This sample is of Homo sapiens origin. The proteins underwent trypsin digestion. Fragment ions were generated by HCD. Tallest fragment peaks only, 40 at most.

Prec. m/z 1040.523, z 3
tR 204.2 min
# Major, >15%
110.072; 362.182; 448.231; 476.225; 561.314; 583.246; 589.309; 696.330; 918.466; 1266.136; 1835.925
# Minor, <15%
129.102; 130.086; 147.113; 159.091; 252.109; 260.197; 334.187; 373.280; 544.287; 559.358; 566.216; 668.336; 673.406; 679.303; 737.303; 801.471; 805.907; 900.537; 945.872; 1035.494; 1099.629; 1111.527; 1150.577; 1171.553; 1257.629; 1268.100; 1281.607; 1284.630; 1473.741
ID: [Gln->pyro-Glu]-QLHNIPENNQIPQHC[Carbamidomethyl]DVAQVQNWLLK, firm, 99%
Theoretical neutral mass: 3118.5407 Da
Taxon: Homo sapiens
Residues the ladder does not order: Q1-H3, P6-Q10, P12-Q13, C15-V17, A18-Q19
What each peak is: 147.11 -> y(1), 260.20 -> y(2), 373.28 -> y(3), 559.36 -> y(4), 673.41 -> y(5), 801.47 -> y(6), 900.54 -> y(7), 1099.63 -> y(9), 1473.74 -> y(12), 805.91 -> y(13)++, 1835.93 -> y(15), 918.47 -> y(15)++, 1266.14 -> y(21)++, 362.18 -> b(3), 476.23 -> b(4), 589.31 -> b(5), 1171.55 -> b(10), 1284.63 -> b(11), 129.10 -> y(1)-H2O, 130.09 -> y(1)-NH3, 1257.63 -> y(21)-NH3++, 334.19 -> a(3), 448.23 -> a(4), 561.31 -> a(5), 252.11 -> int. HN, 583.25 -> int. PENNQ, 696.33 -> int. PENNQI, 737.30 -> int. PQHC[Carbamidomethyl]DV, 110.07 -> imm(H), 159.09 -> imm(W)